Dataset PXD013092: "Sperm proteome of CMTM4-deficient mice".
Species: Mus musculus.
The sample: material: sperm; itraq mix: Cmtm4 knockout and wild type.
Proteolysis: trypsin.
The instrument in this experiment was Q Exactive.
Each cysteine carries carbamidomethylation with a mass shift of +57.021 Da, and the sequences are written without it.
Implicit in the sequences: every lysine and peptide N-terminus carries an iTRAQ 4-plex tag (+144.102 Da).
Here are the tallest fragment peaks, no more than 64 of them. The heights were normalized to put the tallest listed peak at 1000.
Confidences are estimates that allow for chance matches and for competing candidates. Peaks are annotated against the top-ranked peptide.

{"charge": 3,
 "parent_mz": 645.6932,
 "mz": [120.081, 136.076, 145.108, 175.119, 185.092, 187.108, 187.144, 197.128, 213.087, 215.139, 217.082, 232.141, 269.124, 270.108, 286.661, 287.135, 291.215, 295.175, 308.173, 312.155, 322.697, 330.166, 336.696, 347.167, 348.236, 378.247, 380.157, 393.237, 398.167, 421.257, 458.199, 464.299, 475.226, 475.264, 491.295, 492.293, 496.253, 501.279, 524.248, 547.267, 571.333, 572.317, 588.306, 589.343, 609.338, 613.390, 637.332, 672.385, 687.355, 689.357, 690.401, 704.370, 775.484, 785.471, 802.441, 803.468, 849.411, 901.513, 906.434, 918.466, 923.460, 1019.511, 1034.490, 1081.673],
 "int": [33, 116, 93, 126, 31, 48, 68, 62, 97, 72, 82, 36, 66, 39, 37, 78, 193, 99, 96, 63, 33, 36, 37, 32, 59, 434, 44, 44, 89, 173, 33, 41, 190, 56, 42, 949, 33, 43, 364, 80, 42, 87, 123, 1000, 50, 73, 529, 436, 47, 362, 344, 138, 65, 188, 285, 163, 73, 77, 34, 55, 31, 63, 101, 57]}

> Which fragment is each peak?
291.215 y1; 378.247 y2; 295.175 y4^2; 704.370 y5; 918.466 y7; 1019.511 y8; 308.173 b1; 421.257 b2; 492.293 b3; 589.343 b4; 690.401 b5; 475.264 y3-NH3; 572.317 y4-NH3; 286.661 y4-NH3^2; 571.333 b4-H2O; 672.385 b5-H2O; 785.471 b6-H2O; 464.299 a3; 185.092 int. DP-CO; 187.144 int. TI-CO; 197.128 int. TI-H2O; 213.087 int. DP; 215.139 int. TI; 217.082 int. TD; 312.155 int. VDP; 330.166 int. LTD; 136.076 immonium Y; 145.108 cleaved tag

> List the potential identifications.
YLAPTILTDVDPNSK
Probability correct: 0.99

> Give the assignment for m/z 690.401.
That peak, m/z 690.401, is b5: the first 5 residues (YLAPT), charge 1+.

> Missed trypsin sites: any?
No, none.